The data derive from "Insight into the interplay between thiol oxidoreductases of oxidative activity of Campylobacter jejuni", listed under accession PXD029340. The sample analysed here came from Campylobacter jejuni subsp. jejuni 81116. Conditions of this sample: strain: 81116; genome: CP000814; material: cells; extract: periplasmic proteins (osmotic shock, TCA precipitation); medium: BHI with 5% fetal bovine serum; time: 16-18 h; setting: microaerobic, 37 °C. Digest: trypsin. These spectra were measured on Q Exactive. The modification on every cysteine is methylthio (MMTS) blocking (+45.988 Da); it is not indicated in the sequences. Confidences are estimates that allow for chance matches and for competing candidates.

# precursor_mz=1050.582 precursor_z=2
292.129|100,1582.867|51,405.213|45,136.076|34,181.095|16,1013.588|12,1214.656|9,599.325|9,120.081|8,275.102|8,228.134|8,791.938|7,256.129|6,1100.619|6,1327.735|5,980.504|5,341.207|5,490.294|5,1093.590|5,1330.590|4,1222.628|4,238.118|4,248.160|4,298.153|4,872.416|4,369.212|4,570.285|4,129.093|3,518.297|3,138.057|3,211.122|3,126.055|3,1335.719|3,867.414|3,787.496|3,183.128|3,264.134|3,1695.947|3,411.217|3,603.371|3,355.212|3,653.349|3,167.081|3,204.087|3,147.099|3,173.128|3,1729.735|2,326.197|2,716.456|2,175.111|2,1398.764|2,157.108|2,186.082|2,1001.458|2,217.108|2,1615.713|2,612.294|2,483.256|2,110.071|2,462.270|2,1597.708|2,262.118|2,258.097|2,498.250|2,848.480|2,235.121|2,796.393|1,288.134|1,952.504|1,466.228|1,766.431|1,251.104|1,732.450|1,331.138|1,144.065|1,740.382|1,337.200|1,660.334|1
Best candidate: YQIIPSAINSPEALIEITK
Chance of being right: 99%
Formula: C96H158N22O30; Calculated monoisotopic mass: 2099.1514 Da; Explained intensity: 68%; Stretches of unproven order: Y1-Q2, P5-A7, P11-E12, I15-I17, T18-K19
Annotated peaks:
m/z 248.160: y2
m/z 603.371: y5
m/z 716.456: y6
m/z 787.496: y7
m/z 1013.588: y9
m/z 1100.619: y10
m/z 1214.656: y11
m/z 1327.735: y12
m/z 1582.867: y15
m/z 791.938: y15++
m/z 1695.947: y16
m/z 848.480: y16++
m/z 292.129: b2
m/z 405.213: b3
m/z 518.297: b4
m/z 599.325: y11-NH3++
m/z 275.102: b2-NH3
m/z 264.134: a2
m/z 238.118: int. PSA-H2O
m/z 256.129: int. PSA
m/z 369.212: int. IPSA
m/z 483.256: int. PSAIN
m/z 570.285: int. PSAINS
m/z 653.349: int. PEALIE
m/z 136.076: imm Y
Likely co-fragmented peptide: LNFSAFYSYVNLDQGVNTNESADHSTVR [z=3] - b2 228.134, y4 462.270, y8 872.416, y9 1001.458, y12 1330.590